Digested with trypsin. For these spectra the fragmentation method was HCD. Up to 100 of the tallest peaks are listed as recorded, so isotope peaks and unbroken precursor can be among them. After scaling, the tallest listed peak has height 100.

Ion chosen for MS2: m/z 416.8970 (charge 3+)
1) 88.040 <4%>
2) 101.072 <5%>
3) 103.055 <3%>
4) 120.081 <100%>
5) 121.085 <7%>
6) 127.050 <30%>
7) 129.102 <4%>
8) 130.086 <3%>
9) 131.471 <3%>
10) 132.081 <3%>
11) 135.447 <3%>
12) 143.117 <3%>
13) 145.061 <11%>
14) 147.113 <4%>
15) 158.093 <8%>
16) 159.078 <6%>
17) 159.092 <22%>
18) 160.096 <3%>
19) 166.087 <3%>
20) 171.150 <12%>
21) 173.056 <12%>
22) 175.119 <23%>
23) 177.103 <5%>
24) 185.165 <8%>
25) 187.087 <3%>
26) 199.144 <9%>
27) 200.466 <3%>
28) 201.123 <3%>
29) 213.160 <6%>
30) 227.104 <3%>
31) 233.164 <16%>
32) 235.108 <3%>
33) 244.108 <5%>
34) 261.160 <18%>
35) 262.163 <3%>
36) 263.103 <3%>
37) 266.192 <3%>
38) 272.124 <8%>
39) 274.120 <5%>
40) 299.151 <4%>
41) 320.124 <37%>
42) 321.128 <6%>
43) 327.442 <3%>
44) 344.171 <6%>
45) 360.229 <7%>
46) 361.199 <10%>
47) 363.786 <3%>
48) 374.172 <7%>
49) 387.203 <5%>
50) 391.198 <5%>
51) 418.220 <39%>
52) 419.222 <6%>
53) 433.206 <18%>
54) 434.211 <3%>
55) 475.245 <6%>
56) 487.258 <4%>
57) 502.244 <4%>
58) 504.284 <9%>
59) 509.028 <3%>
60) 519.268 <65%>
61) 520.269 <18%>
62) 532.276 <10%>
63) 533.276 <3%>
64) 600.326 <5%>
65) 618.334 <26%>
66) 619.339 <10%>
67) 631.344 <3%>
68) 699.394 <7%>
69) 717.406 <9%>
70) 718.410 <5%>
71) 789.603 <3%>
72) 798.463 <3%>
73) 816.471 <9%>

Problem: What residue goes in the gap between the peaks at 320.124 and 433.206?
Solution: The match is leucine or isoleucine (L/I): gap 113.082, residue mass 113.084.

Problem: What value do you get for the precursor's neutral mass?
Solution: Mass (neutral) 1247.669 Da, computed as (m/z − 1.00728) × 3.

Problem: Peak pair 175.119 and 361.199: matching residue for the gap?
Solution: The peaks are 186.080 apart, matching tryptophan (W) with residue mass 186.079.

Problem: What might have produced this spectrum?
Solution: GDFLVVVTGWR
Estimated probability: 0.99
Other possibilities: none in contention

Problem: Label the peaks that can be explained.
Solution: 120.081 (imm(F)) | 519.268 (y4) | 320.124 (b3) | 618.334 (y5) | 175.119 (y1) | 159.092 (imm(W)) | 520.269 (y4+i) | 433.206 (b4) | 261.160 (int. FL) | 233.164 (int. FL-CO) | 171.150 (int. VV-CO) | 173.056 (b2) | 145.061 (a2) | 619.339 (y5+i) | 532.276 (b5) | 361.199 (y2) | 717.406 (y6) | 504.284 (a5) | 199.144 (int. VV) | 816.471 (y7) | 185.165 (int. LV-CO) | 158.093 (y1-NH3) | 121.085 (imm(F)+i) | 699.394 (y6-H2O) | 360.229 (int. FLV) | 213.160 (int. LV) | 344.171 (y2-NH3) | 159.078 (int. TG) | 321.128 (b3+i) | 244.108 (int. GW) | 718.410 (y6+i) | 600.326 (y5-H2O) | 502.244 (y4-NH3) | 88.040 (imm(D)) | 235.108 (int. DF-CO) | 262.163 (int. FL+i) | 263.103 (int. DF) | 434.211 (b4+i) | 798.463 (y7-H2O) | 201.123 (int. VT) | 533.276 (b5+i) | 631.344 (b6) | 160.096 (imm(W)+i)

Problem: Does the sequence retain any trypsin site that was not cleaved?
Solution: Zero.

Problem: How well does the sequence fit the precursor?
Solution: The calculated m/z equals 416.8960; accordingly, the error equals +2.3 ppm.

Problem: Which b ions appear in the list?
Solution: b2, b3, b4, b5 and b6.

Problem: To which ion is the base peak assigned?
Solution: The peak at m/z 120.081 comes from imm(F), that is, the immonium ion of phenylalanine.